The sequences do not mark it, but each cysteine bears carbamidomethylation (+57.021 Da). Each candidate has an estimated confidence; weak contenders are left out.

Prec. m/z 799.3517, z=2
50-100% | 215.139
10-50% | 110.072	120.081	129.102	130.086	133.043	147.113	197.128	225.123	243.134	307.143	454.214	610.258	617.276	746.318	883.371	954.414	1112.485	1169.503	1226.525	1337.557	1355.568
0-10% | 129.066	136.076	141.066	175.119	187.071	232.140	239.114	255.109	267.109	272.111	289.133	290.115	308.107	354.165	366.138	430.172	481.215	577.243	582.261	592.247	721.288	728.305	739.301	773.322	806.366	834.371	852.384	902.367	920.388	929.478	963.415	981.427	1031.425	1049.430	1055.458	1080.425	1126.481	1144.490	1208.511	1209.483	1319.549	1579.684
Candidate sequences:
* ELEGGGTAHEYFCK (99%)
Molecular formula: C69H100N18O24S
Calculated mass: 1596.6879 Da
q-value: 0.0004
Observed mass: 1596.689 Da
Order not fixed by the main ion series: E1-L2
Labelled peaks:
215.14: a2+
1226.53: y11+
307.14: y2+
883.37: y6+
243.13: b2+
1355.57: y12+
617.28: y4+
1337.56: y12-H2O+
746.32: y5+
225.12: b2-H2O+
147.11: y1+
129.10: y1-H2O+
110.07: Imm-H
454.21: y3+
1169.50: y10+
133.04: Imm-C(cam)
130.09: y1-NH3+
954.41: y7+
120.08: Imm-F
1112.49: y9+
963.42: b10-H2O+
187.07: int. EG
289.13: y2-H2O+
1126.48: b11-H2O+
267.11: int. HE
834.37: b9-H2O+
728.31: y5-H2O+
981.43: b10+
290.12: y2-NH3+
354.17: b3-H2O+
1208.51: y11-H2O+
239.11: int. HE-CO
1055.46: y8+
136.08: Imm-Y
308.11: int. FC
1144.49: b11+
430.17: int. HEY
852.38: b9+
577.24: int. HEYF

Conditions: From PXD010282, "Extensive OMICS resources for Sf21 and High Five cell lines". The study's record names Spodoptera frugiperda and Trichoplusia ni. Sample conditions: strain: Sf21; material: cells; extract: tryptic peptides, high pH reversed-phase prefractionated; method: MaxQuant Andromeda peak list, HCD FTMS. Proteins were proteolysed with trypsin. Fragment peaks have been charge-reduced to 1+ wherever their charge could be determined.